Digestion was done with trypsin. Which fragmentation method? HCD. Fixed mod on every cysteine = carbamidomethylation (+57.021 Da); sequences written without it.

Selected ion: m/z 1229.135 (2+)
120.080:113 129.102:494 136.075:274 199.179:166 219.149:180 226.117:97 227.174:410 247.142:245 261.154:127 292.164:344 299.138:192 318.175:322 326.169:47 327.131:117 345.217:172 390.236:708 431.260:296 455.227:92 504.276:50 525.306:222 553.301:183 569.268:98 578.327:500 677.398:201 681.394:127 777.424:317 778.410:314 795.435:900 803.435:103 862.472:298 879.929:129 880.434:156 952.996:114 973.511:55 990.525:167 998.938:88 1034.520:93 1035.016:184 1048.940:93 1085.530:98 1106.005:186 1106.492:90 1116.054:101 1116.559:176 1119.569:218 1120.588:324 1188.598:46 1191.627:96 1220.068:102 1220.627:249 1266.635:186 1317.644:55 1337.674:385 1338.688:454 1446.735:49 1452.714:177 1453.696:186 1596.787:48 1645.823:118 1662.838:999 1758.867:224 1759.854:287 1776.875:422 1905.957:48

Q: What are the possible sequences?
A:
1) LLYYKNPLDAFEQGQVFLGNK 0.99

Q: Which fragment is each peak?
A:
- y2, 261.154
- y3, 318.175
- y4, 431.260
- y5, 578.327
- y6, 677.398
- y8, 862.472
- y9, 990.525
- y10, 1119.569
- y11, 1266.635
- y12, 1337.674
- y13, 1452.714
- y15, 1662.838
- y16, 1776.875
- y17^2, 952.996
- y18^2, 1034.520
- y19^2, 1116.054
- b2, 227.174
- b3, 390.236
- b4, 553.301
- b5, 681.394
- b6, 795.435
- b9, 1120.588
- b10, 1191.627
- b11, 1338.688
- y1-18, 129.102
- y9-17, 973.511
- y15-17, 1645.823
- y16-18, 1758.867
- y16-17, 1759.854
- y16-18^2, 879.929
- y16-17^2, 880.434
- b6-18, 777.424
- b6-17, 778.410
- a2, 199.179
- a4, 525.306
- precursor-17^2, 1220.627
- internal VF-28, 219.149
- internal VF, 247.142
- internal YK, 292.164
- internal YY-28, 299.138
- internal PLD, 326.169
- internal YY, 327.131
- internal YYK, 455.227
- internal YYKN, 569.268
- immonium F, 120.080
- immonium Y, 136.075
- y18^2+i, 1035.016
- y19^2+i, 1116.559

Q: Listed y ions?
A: y2, y3, y4, y5, y6, y8, y9, y10, y11, y12, y13, y15, y16, y17, y18 and y19.

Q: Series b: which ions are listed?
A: b2, b3, b4, b5, b6, b9, b10 and b11.

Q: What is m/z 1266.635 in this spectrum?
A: At m/z 1266.635 the ion is y11, which denotes the last 11 residues (FEQGQVFLGNK), charge 1+.

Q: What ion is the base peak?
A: The peak at m/z 1662.838 is y15: the last 15 residues (PLDAFEQGQVFLGNK), charge 1+.